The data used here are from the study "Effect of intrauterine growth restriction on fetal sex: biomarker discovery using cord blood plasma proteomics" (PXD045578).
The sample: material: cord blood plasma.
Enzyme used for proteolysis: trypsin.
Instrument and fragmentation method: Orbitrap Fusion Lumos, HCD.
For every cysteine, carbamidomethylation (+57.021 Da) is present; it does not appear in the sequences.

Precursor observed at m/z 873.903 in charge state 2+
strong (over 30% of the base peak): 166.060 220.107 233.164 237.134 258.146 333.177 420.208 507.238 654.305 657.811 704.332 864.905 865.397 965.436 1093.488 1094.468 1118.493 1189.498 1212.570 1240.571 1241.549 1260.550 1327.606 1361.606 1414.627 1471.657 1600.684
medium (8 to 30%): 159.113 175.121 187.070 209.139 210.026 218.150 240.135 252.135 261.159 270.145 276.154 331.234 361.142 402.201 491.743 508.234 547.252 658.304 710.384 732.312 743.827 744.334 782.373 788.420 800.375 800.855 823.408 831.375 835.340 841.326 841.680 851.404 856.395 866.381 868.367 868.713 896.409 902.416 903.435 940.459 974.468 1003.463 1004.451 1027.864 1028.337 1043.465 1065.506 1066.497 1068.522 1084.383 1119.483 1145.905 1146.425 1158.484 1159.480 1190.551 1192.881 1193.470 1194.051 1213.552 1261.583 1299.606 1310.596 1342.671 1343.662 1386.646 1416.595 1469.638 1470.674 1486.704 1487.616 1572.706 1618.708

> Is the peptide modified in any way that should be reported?
No modification to report.

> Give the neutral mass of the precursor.
M = (m/z − 1.00728) × 2 = 1745.791 Da.

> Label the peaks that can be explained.
y2 +EK 276.15, y3 +G 333.18, y4 +S 420.21, y5 +S 507.24, y6 +F 654.31, y7 +Q 782.37, y8 +N 896.41, y9 +F 1043.47, y10 +D 1158.48, y11²⁺ +R 657.81, y13²⁺ +GD 743.83, y14²⁺ +L 800.38, b2 +FL 261.16, b6 704.33, b7 +F 851.40, b8 +N 965.44, b9 +Q 1093.49, b9²⁺ 547.25, b10 +F 1240.57, b11 +S 1327.61, b12 +S 1414.63, b13 +G 1471.66, b14 +E 1600.68, b14²⁺ 800.86, y2-H2O 258.15, y4-H2O 402.20, y13-NH3 1469.64, b11-NH3 1310.60, a2 233.16, a7 823.41, a9 1065.51, a10 1212.57, a11 1299.61, a12 1386.65, a14 1572.71, p-H2O²⁺ 864.91, p-NH3²⁺ 865.40, int(GE) 187.07, y13²⁺ M+1 744.33, y10 M+1 1159.48

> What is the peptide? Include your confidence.
FLGDRDFNQFSSGEK
How sure: confident
Competing matches: none

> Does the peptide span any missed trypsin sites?
1: after R5.